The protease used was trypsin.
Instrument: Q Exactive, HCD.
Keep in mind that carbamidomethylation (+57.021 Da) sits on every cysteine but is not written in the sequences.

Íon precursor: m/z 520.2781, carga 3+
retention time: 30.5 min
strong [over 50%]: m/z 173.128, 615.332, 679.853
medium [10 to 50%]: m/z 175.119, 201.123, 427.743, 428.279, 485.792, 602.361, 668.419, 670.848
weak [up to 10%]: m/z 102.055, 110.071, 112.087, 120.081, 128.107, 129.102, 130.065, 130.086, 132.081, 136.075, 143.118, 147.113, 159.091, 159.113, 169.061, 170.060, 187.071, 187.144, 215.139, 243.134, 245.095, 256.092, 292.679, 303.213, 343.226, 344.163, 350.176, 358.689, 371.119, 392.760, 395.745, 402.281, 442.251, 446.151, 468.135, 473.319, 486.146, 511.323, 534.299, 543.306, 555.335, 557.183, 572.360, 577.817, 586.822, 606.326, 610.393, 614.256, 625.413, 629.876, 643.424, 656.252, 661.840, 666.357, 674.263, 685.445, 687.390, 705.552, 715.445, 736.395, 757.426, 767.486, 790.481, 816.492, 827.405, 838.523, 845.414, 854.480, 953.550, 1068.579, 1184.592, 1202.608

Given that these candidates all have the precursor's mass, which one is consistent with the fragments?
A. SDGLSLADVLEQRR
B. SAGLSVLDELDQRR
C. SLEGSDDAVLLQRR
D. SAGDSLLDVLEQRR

SLEGSDDAVLLQRR (C).

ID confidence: very high
Explained peaks: 175.119 y1, 572.360 y4, 685.445 y5, 343.226 y5^2, 392.760 y6^2, 428.279 y7^2, 485.792 y8^2, 543.306 y9^2, 586.822 y10^2, 615.332 y11^2, 679.853 y12^2, 736.395 y13^2, 201.123 b2, 442.251 y3-17, 555.335 y4-17, 668.419 y5-17, 767.486 y6-17, 838.523 y7-17, 953.550 y8-17, 1068.579 y9-17, 534.299 y9-18^2, 577.817 y10-18^2, 606.326 y11-18^2, 670.848 y12-18^2, 173.128 a2, 169.061 EG-18 internal, 187.071 EG internal, 215.139 LE-28 internal, 243.134 LE internal, 102.055 immonium E, 112.087 immonium R-17